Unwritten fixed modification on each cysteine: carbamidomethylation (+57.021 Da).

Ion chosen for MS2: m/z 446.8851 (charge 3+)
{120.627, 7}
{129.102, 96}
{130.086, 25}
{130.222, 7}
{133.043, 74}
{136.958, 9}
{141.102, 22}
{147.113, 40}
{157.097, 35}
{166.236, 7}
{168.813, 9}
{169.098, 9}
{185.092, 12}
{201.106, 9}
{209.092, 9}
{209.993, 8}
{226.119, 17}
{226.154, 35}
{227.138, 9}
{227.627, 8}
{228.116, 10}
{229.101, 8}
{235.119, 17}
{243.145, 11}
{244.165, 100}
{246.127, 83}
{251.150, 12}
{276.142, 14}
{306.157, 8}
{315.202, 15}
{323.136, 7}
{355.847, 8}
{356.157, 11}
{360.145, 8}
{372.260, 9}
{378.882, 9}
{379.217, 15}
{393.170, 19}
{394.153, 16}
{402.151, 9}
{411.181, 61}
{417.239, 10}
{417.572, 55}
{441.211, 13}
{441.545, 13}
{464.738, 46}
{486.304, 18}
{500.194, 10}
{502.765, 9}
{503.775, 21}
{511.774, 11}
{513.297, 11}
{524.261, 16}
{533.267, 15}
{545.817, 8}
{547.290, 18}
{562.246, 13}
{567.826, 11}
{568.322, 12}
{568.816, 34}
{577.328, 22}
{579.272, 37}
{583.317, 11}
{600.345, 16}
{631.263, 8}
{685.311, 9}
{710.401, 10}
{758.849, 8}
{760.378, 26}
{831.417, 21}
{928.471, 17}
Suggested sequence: CIHPACNNKPK (0.99)
PTMs: only the fixed ones; Molecular formula: C55H91N19O16S2; Theoretical neutral mass: 1337.6333 Da; Matched intensity: 62%; Protein: Bifunctional glutamate/proline--tRNA ligase (LOC113498448, A0A7E5W0U1); Protein positions: 1688-1698; Organism: Trichoplusia ni; Observed mass: 1337.633 Da; Stretches of unproven order: C1-I2
Matched peaks:
147.113: y1
244.165: y2
372.260: y3
486.304: y4
600.345: y5
760.378: y6
831.417: y7
928.471: y8
464.738: y8++
533.267: y9++
355.847: y9+++
411.181: b3
579.272: b5
129.102: y1-H2O
130.086: y1-NH3
226.154: y2-H2O
227.138: y2-NH3
583.317: y5-NH3
393.170: b3-H2O
133.043: a1
246.127: a2
441.211: prec-NH3+++
141.102: internal PA-CO
169.098: internal PA
235.119: internal HP
243.145: internal NK
251.150: internal IH
306.157: internal HPA
685.311: internal PACNNK
441.545: prec-NH3+++ M+1

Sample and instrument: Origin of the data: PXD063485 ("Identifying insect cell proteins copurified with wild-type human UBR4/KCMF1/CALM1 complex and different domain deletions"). Sampled organism(s): Trichoplusia ni. The protein sample was treated with trypsin for digestion. Acquisition details: instrument Orbitrap Exploris 480, fragmentation HCD.